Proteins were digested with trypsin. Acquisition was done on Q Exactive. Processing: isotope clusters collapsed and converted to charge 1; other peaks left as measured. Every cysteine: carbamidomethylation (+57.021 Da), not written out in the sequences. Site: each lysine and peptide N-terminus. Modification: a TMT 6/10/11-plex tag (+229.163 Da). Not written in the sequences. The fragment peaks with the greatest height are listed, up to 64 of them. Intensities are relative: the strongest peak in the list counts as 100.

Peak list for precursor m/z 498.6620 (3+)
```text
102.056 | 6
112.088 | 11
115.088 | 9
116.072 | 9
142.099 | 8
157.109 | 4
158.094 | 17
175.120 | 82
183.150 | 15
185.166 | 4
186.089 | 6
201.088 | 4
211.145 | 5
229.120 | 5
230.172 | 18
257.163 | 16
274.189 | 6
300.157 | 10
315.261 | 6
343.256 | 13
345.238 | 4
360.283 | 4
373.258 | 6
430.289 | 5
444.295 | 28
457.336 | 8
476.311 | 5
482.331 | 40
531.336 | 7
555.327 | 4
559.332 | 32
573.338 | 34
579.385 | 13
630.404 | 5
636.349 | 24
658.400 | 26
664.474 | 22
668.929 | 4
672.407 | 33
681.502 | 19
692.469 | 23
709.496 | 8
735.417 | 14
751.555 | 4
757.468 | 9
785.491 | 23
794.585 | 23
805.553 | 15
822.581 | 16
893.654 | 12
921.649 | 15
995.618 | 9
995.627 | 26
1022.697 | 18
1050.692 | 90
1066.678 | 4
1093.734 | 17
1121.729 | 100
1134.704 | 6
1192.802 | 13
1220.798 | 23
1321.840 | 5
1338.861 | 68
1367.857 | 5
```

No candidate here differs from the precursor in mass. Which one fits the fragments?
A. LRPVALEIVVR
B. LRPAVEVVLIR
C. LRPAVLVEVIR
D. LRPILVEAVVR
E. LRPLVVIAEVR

Which one? D, LRPILVEAVVR.

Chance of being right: 99%
Fragment ions:
- 1121.729: b8
- 1050.692: b7
- 175.120: y1
- 482.331: b2-NH3
- 573.338: y5
- 672.407: y6
- 444.295: y4
- 995.627: y9
- 794.585: a5
- 785.491: y7
- 1220.798: b9
- 692.469: b4-NH3
- 681.502: a4
- 230.172: tag ion
- 1022.697: a7
- 158.094: y1-NH3
- 1093.734: a8
- 257.163: y2-NH3
- 822.581: b5
- 921.649: b6
- 805.553: b5-NH3
- 183.150: internal-PI-CO
- 579.385: b3-NH3
- 343.256: b1
- 1192.802: a9
- 893.654: a6
- 112.088: Imm-R-NH3
- 300.157: internal-VEA
- 709.496: b4
- 373.258: y3
- 102.056: Imm-E
- 1134.704: y10-NH3
- 315.261: a1
- 274.189: y2
- 229.120: internal-VE
- 211.145: internal-PI
- 555.327: y5-H2O
- 201.088: internal-EA
- 157.109: y1-H2O